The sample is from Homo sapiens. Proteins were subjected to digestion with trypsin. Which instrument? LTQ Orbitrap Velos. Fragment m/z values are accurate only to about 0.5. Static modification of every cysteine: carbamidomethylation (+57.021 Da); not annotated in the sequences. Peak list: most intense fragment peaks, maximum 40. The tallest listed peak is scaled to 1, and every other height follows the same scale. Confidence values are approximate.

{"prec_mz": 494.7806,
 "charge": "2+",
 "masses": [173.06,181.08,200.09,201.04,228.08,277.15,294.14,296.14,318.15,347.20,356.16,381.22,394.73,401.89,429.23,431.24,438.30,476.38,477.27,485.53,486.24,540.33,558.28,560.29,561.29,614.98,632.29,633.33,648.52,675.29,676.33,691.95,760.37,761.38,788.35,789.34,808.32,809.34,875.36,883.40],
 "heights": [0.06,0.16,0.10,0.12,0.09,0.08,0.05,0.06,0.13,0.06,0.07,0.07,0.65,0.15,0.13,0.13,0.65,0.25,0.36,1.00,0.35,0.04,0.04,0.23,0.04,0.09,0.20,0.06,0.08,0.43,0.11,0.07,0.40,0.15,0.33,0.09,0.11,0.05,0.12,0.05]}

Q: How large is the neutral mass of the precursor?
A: Applying (m/z − 1.00728) × 2 yields 987.547 Da.

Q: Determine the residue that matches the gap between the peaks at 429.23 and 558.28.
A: The residue matching the gap of 129.05 is glutamate (E), residue mass 129.04.

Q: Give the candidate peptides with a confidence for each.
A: LSLDELHR[Label:13C(6)], firm

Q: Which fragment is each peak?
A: a2 173.06, y1 181.08, b2 201.04, b3-H2O 296.14, y2 318.15, y6^2+ 394.73, b4 429.23, y3 431.24, y7^2+ 438.30, prec-H2O^2+ 485.53, b5-H2O 540.33, b5 558.28, y4 560.29, y4 iso1 561.29, y5 675.29, y5 iso1 676.33, y6 788.35, y6 iso1 789.34, b7 808.32, b7 iso1 809.34, y7 875.36

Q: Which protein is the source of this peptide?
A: Sodium/potassium-transporting ATPase subunit alpha-1 (ATP1A1, P05023), residues 46 to 53.

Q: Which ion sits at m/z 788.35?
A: Assignment for m/z 788.35: y6, i.e. the last 6 residues (LDELHR), charge 1+.

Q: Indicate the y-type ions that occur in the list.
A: y1, y2, y3, y4, y5, y6 and y7.

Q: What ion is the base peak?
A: What appears at m/z 485.53 is prec-H2O^2+, namely the whole peptide after loss of water.